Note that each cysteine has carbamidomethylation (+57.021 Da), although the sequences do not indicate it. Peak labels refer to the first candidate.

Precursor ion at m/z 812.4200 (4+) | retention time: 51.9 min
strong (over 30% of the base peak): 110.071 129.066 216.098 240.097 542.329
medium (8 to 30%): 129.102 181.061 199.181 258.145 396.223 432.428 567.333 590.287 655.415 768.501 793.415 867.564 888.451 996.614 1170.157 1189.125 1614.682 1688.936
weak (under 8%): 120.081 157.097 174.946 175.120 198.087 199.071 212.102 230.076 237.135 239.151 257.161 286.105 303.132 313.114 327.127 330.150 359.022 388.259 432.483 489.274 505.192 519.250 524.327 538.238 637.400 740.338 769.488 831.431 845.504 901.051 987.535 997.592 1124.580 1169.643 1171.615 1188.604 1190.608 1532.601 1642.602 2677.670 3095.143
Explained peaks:
- y3, 388.259
- y5, 542.329
- y6, 655.415
- y7, 768.501
- y8, 867.564
- y9, 996.614
- y10^2+, 567.333
- y22^2+, 1169.643
- y1-H2O, 129.102
- y2-H2O, 257.161
- y2-NH3, 258.145
- b2-H2O, 240.097
- b3-H2O, 327.127
- internal QSS, 303.132
- internal PGLQ, 396.223
- H immonium, 110.071
- F immonium, 120.081
Suggested sequence: (+42.01)-SQSSNDTFPTAMHIAAAIEVHEVLLPGLQK (prob. 0.90)
Modified residues: acetylation on the N-terminus
Protein: Fumarate hydratase, mitochondrial (FH, P07954)
Taxon: Homo sapiens
Precursor neutral mass: 3245.651 Da
Order taken from the database: S1-F8, P9-V20, P26-G27, L28-K30

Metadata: The sample was taken from Homo sapiens. Proteolytic enzyme: trypsin. Fragmented by HCD.